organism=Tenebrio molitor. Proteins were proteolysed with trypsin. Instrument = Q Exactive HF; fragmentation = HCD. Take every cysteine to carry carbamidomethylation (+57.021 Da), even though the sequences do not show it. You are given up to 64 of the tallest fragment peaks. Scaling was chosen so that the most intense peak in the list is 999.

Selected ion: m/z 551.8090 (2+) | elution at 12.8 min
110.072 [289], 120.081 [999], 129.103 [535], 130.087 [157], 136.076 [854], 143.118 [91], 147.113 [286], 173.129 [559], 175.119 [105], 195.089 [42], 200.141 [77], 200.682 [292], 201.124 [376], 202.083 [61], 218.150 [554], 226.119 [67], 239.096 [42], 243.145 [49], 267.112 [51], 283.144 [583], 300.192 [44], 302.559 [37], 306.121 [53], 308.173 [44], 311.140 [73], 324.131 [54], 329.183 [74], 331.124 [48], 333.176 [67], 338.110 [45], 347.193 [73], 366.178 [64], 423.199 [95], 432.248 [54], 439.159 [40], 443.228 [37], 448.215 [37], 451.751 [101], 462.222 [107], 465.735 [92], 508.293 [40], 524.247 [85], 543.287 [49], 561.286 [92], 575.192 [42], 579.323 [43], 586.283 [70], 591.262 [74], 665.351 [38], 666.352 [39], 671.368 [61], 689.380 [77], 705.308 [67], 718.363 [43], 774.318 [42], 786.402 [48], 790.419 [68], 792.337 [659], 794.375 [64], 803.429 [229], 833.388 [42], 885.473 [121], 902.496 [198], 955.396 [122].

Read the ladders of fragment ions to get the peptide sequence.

The neutral mass is 1101.603 Da for the 2+ precursor at m/z 551.8090.

y ions read from the C-terminal end; the starting point is water plus a proton (19.018):
y1 147.113: +128.095 = K
y2 218.150: +71.037 = A
y3 333.176: +115.026 = D
y4 432.248: +99.072 = V
y5 561.286: +129.038 = E
y6 689.380: +128.094 = K
y7 803.429: +114.049 = N
y8 902.496: +99.067 = V
End of the y ladder to MH+: 200.11 = a gap, perhaps L/I + S, or T + V

With a proton (1.007) as the starting point, the b ladder from the N-terminus reads:
b2 201.124: +200.117 = a gap, perhaps L/I + S, or T + V
b3 300.192: +99.068 = V
b 671.368: +371.176 = an open gap
b 885.473: +214.105 = a gap, perhaps D + V
Remainder from the last b ion to MH+ minus water: 199.13 = a gap, perhaps A + K

Combined: [200.117]VNKEVDAK. These steps give only the mass of each gap.

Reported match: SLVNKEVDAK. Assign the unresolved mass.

200.117 = SL (calculated 200.116)
Peptide mass: 1101.603 Da (calculated).

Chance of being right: 0.99
Peaks accounted for: 147.113 is y_1 | 218.150 is y_2 | 333.176 is y_3 | 432.248 is y_4 | 561.286 is y_5 | 689.380 is y_6 | 803.429 is y_7 | 902.496 is y_8 | 451.751 is y_8++ | 508.293 is y_9++ | 201.124 is b_2 | 300.192 is b_3 | 671.368 is b_6 | 885.473 is b_8 | 129.103 is y_1-H2O | 130.087 is y_1-NH3 | 200.141 is y_2-H2O | 786.402 is y_7-NH3 | 173.129 is a_2
Probably mixed in: FYSNEDEAK [z=2] - 311.140 is b_2 | 347.193 is y_3 | 462.222 is y_4 | 591.262 is y_5 | 705.308 is y_6 | 792.337 is y_7 | 955.396 is y_8